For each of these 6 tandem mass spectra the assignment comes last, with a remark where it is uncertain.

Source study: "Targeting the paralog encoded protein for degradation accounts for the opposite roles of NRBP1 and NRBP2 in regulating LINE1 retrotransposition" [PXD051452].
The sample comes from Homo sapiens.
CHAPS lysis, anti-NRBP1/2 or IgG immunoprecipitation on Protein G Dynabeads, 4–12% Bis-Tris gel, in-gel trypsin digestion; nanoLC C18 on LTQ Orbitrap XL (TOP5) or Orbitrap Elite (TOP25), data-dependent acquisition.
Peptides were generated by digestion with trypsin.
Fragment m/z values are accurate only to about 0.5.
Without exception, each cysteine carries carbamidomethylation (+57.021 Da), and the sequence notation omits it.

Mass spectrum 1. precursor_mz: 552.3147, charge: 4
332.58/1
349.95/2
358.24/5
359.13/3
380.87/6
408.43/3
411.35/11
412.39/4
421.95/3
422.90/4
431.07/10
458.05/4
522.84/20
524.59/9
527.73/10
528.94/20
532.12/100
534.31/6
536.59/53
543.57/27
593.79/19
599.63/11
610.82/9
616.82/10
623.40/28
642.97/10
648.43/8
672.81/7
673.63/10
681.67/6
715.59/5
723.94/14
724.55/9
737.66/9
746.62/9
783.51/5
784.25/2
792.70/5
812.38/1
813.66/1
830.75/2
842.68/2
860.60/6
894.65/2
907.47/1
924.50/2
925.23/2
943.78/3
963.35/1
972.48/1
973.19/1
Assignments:
715.59  y6
830.75  y7
943.78  y8
673.63  y12²⁺
723.94  y13²⁺
792.70  y14²⁺
528.94  y14³⁺
599.63  y16³⁺
411.35  b3
524.59  b4
623.40  b5
380.87  b6²⁺
746.62  b13²⁺
924.50  b16²⁺
616.82  b16³⁺
783.51  y14-H2O²⁺
737.66  b13-H2O²⁺
412.39  b3 M+1
Suggested sequence: [Delta:H(2)C(2)]-RLDLVHTAALM[Oxidation]LDKNNLVK [80%]
Precursor neutral mass: 2205.230 Da

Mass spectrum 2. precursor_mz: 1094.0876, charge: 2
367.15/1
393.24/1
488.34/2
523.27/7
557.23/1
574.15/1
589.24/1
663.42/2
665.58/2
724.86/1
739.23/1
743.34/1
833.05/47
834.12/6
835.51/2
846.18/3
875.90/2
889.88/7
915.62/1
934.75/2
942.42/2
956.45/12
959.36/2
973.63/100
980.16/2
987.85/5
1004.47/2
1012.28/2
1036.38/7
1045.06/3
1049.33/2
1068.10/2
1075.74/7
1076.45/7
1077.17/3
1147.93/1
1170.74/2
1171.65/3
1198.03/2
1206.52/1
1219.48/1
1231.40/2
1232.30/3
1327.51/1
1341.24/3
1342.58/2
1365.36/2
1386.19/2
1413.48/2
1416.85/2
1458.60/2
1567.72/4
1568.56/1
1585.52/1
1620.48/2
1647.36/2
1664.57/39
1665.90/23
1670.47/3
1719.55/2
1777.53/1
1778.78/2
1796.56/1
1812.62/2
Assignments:
956.45  y8
1567.72  y14
1664.57  y15
833.05  y15²⁺
973.63  y18²⁺
523.27  b5
846.18  b8
1231.40  b12
1568.56  y14 M+1
Suggested sequence: LQPALPPEAQSVPELEE[Methyl]VAR [25%]; alternatively LQPALPPEAQSVPE[Methyl]LEEVAR [5%]; alternatively LQPALPPEAQSVPELE[Methyl]EVAR [5%]
Precursor neutral mass: 2186.161 Da

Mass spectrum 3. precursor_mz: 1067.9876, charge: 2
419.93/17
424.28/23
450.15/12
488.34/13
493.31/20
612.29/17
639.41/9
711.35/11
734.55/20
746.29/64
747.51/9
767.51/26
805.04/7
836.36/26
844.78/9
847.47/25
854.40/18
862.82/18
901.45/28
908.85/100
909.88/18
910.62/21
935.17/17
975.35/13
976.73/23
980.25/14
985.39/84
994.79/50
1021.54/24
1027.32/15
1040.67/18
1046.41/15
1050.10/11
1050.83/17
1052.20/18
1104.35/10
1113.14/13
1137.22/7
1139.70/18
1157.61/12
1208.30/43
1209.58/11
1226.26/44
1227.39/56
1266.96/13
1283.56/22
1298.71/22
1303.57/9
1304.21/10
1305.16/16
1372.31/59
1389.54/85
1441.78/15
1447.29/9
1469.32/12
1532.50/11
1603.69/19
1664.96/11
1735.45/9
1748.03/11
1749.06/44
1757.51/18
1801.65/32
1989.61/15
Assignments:
746.29  y7
1227.39  y11
1749.06  y15
488.34  b5
1226.26  b11
1389.54  b12
1801.65  b16
1209.58  b11-NH3 or y11-H2O
Suggested sequence: SVSLTCM[Oxidation]INGFYPSDISVE [90%]
PTMs: oxidation on M7 | Elemental formula: C92H143N21O33S2 | Mass error: +0.4 ppm | Backbone bonds with an ion: 6 of 18 | Precursor neutral mass: 2133.961 Da

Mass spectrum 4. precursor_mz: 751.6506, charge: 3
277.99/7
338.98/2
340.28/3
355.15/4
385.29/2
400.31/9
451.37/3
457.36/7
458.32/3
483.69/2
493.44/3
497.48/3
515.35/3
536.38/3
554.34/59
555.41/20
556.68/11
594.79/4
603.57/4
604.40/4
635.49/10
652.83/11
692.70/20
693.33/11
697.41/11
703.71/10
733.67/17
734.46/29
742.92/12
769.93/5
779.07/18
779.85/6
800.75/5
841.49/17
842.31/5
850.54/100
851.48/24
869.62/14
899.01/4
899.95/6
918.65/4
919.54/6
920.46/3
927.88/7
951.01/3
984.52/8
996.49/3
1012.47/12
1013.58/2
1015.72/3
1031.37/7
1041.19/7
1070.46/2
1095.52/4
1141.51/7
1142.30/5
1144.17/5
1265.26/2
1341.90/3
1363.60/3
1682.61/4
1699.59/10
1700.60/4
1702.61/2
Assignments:
400.31  y3
457.36  y4
554.34  y5
697.41  y6
869.62  y8
984.52  y9
556.68  y10²⁺
1012.47  b8
1141.51  b9
635.49  b10²⁺
692.70  b11²⁺
779.07  b13²⁺
1699.59  b14
850.54  b14²⁺
899.01  b15²⁺
536.38  y5-H2O
1095.52  y10-NH3
769.93  b13-H2O²⁺
841.49  b14-H2O²⁺
458.32  y4 M+1
555.41  y5 M+1
1013.58  b8 M+1
1700.60  b14 M+1
Suggested sequence: M[Oxidation]REDYDSVEQDGDE[Methyl]PGPQR [40%]
Precursor neutral mass: 2251.930 Da

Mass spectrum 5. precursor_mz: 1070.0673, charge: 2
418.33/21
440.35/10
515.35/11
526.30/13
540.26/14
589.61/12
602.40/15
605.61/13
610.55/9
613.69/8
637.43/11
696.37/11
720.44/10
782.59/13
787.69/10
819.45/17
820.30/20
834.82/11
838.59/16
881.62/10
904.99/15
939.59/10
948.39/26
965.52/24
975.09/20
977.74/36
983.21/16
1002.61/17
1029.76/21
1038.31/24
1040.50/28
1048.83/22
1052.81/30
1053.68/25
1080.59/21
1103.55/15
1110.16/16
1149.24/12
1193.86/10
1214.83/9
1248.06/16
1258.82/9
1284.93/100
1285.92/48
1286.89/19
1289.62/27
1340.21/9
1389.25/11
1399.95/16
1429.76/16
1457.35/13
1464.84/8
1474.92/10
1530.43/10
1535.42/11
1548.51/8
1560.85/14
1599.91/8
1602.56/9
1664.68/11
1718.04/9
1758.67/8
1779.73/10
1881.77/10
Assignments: no assignments
Suggested sequence: none found
Precursor neutral mass: 2138.120 Da

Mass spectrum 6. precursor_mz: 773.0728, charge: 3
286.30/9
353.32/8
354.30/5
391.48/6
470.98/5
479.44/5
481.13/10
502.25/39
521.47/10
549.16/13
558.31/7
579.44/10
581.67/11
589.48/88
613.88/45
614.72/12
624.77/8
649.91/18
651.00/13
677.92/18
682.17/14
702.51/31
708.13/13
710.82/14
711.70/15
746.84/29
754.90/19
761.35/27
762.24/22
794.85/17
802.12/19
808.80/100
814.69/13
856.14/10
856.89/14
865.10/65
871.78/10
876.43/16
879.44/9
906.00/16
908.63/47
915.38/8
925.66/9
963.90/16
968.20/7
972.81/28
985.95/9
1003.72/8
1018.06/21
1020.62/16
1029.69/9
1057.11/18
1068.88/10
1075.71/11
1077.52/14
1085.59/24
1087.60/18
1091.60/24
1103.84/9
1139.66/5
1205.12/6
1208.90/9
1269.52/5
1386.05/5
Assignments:
502.25  y4
589.48  y5
702.51  y6
1020.62  y9
1091.60  y10
802.12  y15²⁺
708.13  y20³⁺
391.48  b4
814.69  b8
521.47  b10²⁺
613.88  b12²⁺
677.92  b14²⁺
808.80  b16²⁺
865.10  b17²⁺
908.63  b18²⁺
856.14  b17-H2O²⁺
Suggested sequence: [Delta:H(2)C(2)]-VAGHPNIVINNAAGNFISPTER [80%]
Precursor neutral mass: 2316.197 Da